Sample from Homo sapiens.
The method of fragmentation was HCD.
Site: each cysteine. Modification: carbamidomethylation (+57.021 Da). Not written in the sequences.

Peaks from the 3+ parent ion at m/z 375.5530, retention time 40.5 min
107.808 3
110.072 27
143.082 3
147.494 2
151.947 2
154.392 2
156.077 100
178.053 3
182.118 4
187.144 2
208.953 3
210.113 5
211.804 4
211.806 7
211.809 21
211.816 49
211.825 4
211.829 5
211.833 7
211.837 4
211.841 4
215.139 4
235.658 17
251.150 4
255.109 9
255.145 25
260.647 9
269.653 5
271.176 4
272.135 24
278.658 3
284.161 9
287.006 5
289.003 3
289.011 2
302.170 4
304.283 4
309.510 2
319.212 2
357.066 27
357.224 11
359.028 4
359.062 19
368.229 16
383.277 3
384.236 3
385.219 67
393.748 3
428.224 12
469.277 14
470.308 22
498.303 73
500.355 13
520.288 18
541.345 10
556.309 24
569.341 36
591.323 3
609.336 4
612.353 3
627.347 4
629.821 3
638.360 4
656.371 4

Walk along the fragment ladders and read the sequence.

At charge 3+, a precursor m/z of 375.5530 gives a neutral mass of 1123.637 Da.

For the y series, read from the C-terminus and start from water plus a proton (19.018):
y1 156.077: +137.059 = H
y2 255.145: +99.068 = V
y3 368.229: +113.084 = L/I
y4 469.277: +101.048 = T
y5 556.309: +87.032 = S
y6 627.347: +71.038 = A
From the last y ion up to MH+: 497.30 = a gap of unknown composition

b ions: N-terminus first, starting mass one proton (1.007):
b2 272.135: +271.128 = a gap (could be D + R, in either order)
b3 385.219: +113.084 = L/I
b4 498.303: +113.084 = L/I
b5 569.341: +71.038 = A
b6 656.371: +87.030 = S

Sequence with mass gaps: <gap 271.128>LLASTLVH. Each L may be isoleucine.

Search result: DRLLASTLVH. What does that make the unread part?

The gap of 271.128 is DR, calculated 271.128.
Peptide mass: 1123.635 Da (calculated).

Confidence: 0.99
Ion assignments: y1 = 156.077; b4 = 498.303; b3 = 385.219; b5 = 569.341; H immonium = 110.072; y2 = 255.145; b2 = 272.135; y5 = 556.309; a4 = 470.308; y3 = 368.229; y4 = 469.277; a3 = 357.224; a5 = 541.345; int. STL-H2O = 284.161; b2-NH3 = 255.109; y5-H2O++ = 269.653; b6-H2O = 638.360; int. TL = 215.139; y6 = 627.347; b6 = 656.371; int. STL = 302.170; y6-H2O = 609.336; int. RLL = 383.277; y5++ = 278.658; int. TL-CO = 187.144